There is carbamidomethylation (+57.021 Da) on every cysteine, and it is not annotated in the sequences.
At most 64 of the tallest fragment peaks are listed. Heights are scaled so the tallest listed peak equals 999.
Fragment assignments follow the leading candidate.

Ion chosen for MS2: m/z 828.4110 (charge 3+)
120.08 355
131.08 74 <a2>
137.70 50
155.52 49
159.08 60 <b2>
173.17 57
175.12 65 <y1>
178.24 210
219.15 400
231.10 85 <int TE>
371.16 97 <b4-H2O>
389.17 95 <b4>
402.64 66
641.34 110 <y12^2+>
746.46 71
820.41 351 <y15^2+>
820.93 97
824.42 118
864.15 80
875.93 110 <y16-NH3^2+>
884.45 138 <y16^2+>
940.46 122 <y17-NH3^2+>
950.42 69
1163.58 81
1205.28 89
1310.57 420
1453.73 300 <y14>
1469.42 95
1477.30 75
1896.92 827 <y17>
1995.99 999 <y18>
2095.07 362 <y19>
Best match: SATEVVEQWTAPEGDVTPTPGRR
Certainty: fairly confident, 90%
Modifications: none
Formula: C106H167N31O38
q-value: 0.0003
Precursor neutral mass: 2482.211 Da
Residues whose order the peaks leave open: S1-A2, T3-E4, T10-A11, P12-R22

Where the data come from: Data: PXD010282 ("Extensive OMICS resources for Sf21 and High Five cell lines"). The study covers Spodoptera frugiperda and Trichoplusia ni. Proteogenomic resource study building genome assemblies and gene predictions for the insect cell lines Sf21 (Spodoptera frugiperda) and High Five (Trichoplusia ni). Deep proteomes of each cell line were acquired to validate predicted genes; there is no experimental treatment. Conditions of this sample: strain: High Five; material: cells; extract: tryptic peptides, high pH reversed-phase prefractionated; method: MaxQuant Andromeda peak list, HCD FTMS. Digestion enzyme: trypsin. Fragment peaks have been charge-reduced to 1+ wherever their charge could be determined.